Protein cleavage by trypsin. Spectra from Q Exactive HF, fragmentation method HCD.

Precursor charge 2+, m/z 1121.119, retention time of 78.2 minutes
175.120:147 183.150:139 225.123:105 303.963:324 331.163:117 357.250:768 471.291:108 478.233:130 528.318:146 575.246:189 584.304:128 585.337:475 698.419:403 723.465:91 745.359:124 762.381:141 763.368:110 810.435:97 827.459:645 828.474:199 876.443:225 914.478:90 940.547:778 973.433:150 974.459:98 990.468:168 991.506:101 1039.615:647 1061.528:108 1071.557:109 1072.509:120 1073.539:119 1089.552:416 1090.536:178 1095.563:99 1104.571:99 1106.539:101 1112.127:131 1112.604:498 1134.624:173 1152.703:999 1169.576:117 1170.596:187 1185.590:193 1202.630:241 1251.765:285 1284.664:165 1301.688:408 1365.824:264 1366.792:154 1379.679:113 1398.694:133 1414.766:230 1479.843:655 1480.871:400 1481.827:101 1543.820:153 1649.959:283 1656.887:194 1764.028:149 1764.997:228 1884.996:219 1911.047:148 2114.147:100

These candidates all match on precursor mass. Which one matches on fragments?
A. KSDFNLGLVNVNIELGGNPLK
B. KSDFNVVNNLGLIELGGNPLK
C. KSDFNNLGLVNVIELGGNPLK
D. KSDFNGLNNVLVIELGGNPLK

D

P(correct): 99%
What each peak is: b3 = 331.163, y3 = 357.250, y4 = 471.291, b4 = 478.233, y5 = 528.318, b5-NH3 = 575.246, y6 = 585.337, y7 = 698.419, b7-NH3 = 745.359, b7 = 762.381, y8-NH3 = 810.435, y8 = 827.459, y9 = 940.547, b9-NH3 = 973.433, b9 = 990.468, b19^2+ = 991.506, y10 = 1039.615, b10-NH3 = 1072.509, b10 = 1089.552, precursor-H2O^2+ = 1112.127, precursor-NH3^2+ = 1112.604, y11 = 1152.703, b11-NH3 = 1185.590, b11 = 1202.630, y12 = 1251.765, b12-NH3 = 1284.664, b12 = 1301.688, y13 = 1365.824, b13 = 1414.766, y14 = 1479.843, b14 = 1543.820, y16 = 1649.959, b15 = 1656.887, y17 = 1764.028, b18 = 1884.996, y18 = 1911.047